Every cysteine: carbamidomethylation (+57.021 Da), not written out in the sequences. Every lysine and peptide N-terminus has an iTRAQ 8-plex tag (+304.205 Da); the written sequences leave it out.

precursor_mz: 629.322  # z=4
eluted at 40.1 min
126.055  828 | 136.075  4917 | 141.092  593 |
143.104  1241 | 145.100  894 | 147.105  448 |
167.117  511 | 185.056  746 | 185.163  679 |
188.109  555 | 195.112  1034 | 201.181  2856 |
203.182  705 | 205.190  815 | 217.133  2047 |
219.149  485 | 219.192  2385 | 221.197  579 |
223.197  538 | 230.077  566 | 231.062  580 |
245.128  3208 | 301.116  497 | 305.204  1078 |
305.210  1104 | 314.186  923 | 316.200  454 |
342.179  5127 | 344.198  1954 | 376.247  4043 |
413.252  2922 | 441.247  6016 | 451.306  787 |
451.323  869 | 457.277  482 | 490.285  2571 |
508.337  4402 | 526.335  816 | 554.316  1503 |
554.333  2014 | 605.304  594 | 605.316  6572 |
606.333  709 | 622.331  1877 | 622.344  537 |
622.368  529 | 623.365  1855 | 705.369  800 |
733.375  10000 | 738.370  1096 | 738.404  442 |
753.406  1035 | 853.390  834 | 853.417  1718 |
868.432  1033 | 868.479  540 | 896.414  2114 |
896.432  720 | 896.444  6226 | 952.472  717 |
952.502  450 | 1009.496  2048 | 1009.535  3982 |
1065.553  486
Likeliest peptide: ANDQYLPPFVIVDDN[+0.9840]GK
Conf.: near certain
Mods: deamidation on N15
Molecular formula: C100[13C]14H176N26[15N]2O35
Monoisotopic mass: 2513.3263 Da
Backbone bonds with an ion: 13 of 16
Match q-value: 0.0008
Neutral mass: 2513.259 Da
Order not fixed by the main ion series: P7-V10
Annotated peaks:
136.075,imm. Y
167.117,internal PP-CO
195.112,internal PP
217.133,internal PF-CO
230.077,internal ND
231.062,internal DD
245.128,internal PF
305.210,whole tag
342.179,internal PPF
344.198,internal PFV
376.247,b1+
441.247,internal PPFV
451.323,y1+
457.277,internal PFVI
490.285,b2+
508.337,y2+
554.333,internal PPFVI
605.316,b3+
606.333,y3-NH3+
623.365,y3+
733.375,b4+
738.404,y4+
753.406,y11++
853.417,y5+
868.432,a5+
896.444,b5+
952.502,y6+
1009.535,b6+
1065.553,y7+

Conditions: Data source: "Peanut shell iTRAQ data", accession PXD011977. The sample derives from Arachis hypogaea. Sample details: run type: fraction series; material: shell; extract: high-pH reversed-phase peptide fraction; itraq channels: mixed treatment conditions. Digestion enzyme: trypsin. The instrument in this experiment was TripleTOF 5600.